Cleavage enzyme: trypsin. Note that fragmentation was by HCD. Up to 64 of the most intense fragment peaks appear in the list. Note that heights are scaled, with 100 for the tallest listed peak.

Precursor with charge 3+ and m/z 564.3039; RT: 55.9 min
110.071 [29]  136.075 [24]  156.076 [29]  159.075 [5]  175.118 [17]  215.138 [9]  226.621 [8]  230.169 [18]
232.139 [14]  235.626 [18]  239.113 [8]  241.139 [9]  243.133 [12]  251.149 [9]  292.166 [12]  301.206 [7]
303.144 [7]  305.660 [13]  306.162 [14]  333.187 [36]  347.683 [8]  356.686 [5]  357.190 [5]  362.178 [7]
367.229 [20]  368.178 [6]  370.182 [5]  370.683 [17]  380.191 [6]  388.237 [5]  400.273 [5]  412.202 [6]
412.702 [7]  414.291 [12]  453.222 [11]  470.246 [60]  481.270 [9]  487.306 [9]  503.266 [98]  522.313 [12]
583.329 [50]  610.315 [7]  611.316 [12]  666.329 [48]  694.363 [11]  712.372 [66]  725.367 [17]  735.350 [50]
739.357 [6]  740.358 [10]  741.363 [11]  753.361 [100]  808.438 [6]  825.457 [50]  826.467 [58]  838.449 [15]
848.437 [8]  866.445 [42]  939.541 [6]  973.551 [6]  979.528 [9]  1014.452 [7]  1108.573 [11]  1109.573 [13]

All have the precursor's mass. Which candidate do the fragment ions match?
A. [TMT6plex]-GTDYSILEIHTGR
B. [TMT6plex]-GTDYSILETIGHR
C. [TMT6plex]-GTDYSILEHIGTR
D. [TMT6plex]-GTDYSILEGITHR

It is A, [TMT6plex]-GTDYSILEIHTGR. Ion types: b and y; matched: 17 for A, 13 for B, 14 for C and 13 for D.

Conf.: secure, 99%
What each peak is: 110.071 imm(H); 136.075 imm(Y); 159.075 internal TG; 175.118 y(1)+; 215.138 internal LE-CO; 226.621 y(4)-H2O++; 230.169 cleaved tag; 232.139 y(2)+; 235.626 y(4)++; 239.113 internal HT; 243.133 internal LE; 251.149 internal IH; 292.166 y(5)++; 333.187 y(3)+; 347.683 y(6)-H2O++; 356.686 y(6)++; 380.191 internal EIH; 388.237 b(2)+; 453.222 y(4)-NH3+; 470.246 y(4)+; 503.266 b(3)+; 583.329 y(5)+; 666.329 b(4)+; 694.363 y(6)-H2O+; 712.372 y(6)+; 725.367 a(5)+; 735.350 b(5)-H2O+; 753.361 b(5)+; 808.438 y(7)-NH3+; 825.457 y(7)+; 838.449 a(6)+; 848.437 b(6)-H2O+; 866.445 b(6)+; 979.528 b(7)+; 1108.573 b(8)+; 1109.573 b(8)+ iso1